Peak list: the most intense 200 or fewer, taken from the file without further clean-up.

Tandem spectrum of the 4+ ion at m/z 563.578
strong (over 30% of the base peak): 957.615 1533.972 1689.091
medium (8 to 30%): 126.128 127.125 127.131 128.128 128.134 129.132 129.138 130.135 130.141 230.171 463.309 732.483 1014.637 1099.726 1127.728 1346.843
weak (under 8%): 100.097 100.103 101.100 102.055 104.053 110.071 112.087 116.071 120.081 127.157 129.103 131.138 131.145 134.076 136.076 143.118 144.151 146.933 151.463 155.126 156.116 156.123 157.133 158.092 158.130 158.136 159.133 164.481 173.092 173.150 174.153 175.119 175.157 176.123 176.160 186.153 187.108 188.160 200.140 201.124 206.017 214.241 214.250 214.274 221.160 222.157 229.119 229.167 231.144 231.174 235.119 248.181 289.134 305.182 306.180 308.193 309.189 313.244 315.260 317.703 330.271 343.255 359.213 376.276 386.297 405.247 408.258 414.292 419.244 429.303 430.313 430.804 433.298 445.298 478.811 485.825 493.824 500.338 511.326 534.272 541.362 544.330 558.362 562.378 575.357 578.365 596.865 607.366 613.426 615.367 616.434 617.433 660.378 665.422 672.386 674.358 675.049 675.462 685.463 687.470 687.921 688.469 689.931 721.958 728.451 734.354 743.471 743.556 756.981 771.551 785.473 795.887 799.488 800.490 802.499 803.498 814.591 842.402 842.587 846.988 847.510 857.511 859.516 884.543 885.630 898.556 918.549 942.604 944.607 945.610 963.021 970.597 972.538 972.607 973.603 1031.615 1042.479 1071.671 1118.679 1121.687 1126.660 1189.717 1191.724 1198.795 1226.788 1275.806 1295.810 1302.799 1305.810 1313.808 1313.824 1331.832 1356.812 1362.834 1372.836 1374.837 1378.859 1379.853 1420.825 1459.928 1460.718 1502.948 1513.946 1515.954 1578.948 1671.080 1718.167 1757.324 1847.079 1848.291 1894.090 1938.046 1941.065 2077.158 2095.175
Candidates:
* [TMT6plex]-EISDK[TMT6plex]ISK[TMT6plex]EEMVR, probability 60%
Marked peaks: immonium E 102.055 | immonium M 104.053 | immonium R-NH3 112.087 | reporter 126.128 | reporter 127.125 | reporter 127.131 | reporter 128.128 | reporter 128.134 | reporter 129.132 | reporter 129.138 | reporter 130.135 | reporter 130.141 | reporter 131.138 | reporter 131.145 | y1-NH3 158.092 | y1 175.119 | y1 isotope 176.123 | whole tag 230.171 | whole tag isotope 231.174 | b1 359.213 | y4 534.272 | b7-H2O++ 607.366 | b4 674.358 | y10++ 846.988 | b9++ 859.516 | b5 1031.615 | b10 1847.079 | b12 2077.158

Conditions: This one is from Homo sapiens. Recorded for this sample: strain: iPSC line with NKX2-1 GFP and SFTPC tdTomato reporters; material: iPSC-derived alveolar epithelial type 2 cells; genotype: doxycycline-inducible KRAS G12D in AAVS1; extract: whole proteome; tmt mix: doxycycline vs vehicle. Enzyme used for proteolysis: trypsin. Run on Q Exactive HF-X. Note that fragments of known charge are reported as if singly charged.